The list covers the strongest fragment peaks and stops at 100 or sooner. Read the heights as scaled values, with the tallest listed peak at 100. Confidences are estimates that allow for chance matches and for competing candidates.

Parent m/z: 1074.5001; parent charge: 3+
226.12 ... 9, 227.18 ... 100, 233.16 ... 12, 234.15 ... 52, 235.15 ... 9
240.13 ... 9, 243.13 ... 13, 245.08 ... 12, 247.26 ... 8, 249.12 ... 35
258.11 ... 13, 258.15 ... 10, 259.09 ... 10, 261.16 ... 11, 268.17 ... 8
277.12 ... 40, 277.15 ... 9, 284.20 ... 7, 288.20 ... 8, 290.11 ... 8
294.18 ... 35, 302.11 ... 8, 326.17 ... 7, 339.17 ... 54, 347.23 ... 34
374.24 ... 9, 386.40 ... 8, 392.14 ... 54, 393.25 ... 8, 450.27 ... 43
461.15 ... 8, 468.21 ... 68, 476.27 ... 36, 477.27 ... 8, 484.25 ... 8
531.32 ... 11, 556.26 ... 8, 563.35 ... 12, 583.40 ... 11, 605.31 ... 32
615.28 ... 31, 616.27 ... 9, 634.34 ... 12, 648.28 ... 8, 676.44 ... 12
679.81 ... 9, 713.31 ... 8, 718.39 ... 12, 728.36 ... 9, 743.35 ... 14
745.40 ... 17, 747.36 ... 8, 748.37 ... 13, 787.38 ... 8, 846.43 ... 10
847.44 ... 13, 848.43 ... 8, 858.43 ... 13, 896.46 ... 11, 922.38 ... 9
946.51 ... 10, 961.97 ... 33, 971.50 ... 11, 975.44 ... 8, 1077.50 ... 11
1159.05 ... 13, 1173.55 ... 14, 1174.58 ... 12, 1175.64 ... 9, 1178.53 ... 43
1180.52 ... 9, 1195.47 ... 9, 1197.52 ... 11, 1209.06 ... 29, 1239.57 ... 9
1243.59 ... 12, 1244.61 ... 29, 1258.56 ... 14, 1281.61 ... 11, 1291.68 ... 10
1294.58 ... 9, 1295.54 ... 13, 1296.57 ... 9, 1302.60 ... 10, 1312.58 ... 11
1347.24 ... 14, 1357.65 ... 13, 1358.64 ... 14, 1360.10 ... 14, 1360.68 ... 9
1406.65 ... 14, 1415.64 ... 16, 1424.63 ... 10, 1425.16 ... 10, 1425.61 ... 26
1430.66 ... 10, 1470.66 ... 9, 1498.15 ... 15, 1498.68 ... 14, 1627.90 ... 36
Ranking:
1) LLFEDWTYDDFRNVLDSEDEIEELSK selected as M+1	20%
2) LLFEDWTYDDFRN(+0.98)VLDSEDEIEELSK	10%
Either deamidation, or the instrument picked a heavier isotope.
Observed mass: 3220.478 Da (M+1 peak)
Peak assignments (top candidate): b(2) 227.18; y(2) 234.15; y(3) 347.23; b(3) 374.24; int FED 392.14; int SEDE 461.15; y(4) 476.27; y(5) 605.31; y(6) 718.39; y(7) 847.44; y(16)(2+) 961.97; y(10) 1178.53; y(20)(2+) 1209.06; y(12) 1406.65

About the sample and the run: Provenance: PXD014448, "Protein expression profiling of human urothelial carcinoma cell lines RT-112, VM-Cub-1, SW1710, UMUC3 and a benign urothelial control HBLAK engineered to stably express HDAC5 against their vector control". The sample was prepared from Homo sapiens. Experimental condition: strain: UM-UC-3; material: cultured cells; genotype: empty vector control; health: urothelial carcinoma; medium: DMEM GlutaMAX with 10% fetal calf serum. Peptides were generated by digestion with trypsin. Run on Q Exactive, fragmented with HCD.